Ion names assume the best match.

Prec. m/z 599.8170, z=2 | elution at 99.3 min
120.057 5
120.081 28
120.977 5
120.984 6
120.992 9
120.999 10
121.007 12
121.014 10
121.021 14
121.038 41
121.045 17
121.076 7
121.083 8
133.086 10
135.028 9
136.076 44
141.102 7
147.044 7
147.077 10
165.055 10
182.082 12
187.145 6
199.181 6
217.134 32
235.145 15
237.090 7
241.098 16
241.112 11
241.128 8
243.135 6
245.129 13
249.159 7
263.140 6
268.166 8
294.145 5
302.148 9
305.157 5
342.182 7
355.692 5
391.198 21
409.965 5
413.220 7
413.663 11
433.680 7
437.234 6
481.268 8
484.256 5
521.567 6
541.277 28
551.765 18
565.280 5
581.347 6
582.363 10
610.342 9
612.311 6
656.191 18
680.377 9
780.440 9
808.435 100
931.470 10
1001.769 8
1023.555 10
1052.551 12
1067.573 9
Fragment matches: b_8 (808.435), imm(F) (120.081), internal PPFAQ (541.277), y_4 (391.198), b_10 (1052.551), y_2 (147.077), y_9 (931.470), internal PFG (302.148), a_8 (780.440), b_7 (680.377), b_3 (268.166), internal PPF (342.182), internal PPFA (413.220), a_2 (141.102), y_3 (294.145)
Putative peptide: APVPPFAQPFGA [0.90]
Modifications: none
Mass error: +1.0 ppm
Explained intensity: 34%
Backbone bonds with an ion: 5 of 11
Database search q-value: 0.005
Protein match: Palladin (PALLD, Q8WX93)
Location: 775-786
Organism: Homo sapiens
Measured neutral mass: 1197.619 Da
Residues whose order the peaks leave open: A1-V3, P4-A7, G11-A12

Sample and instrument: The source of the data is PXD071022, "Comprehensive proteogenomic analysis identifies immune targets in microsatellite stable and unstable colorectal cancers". Sample from Homo sapiens. Conditions of this sample: material: primary tumor tissue (large intestine); clinical group: mucinous adenocarcinoma; extract: HLA class I peptides (W6/32 immunoprecipitation). Peptides analyzed as is, no protease digest. Instrument = Orbitrap Ascend.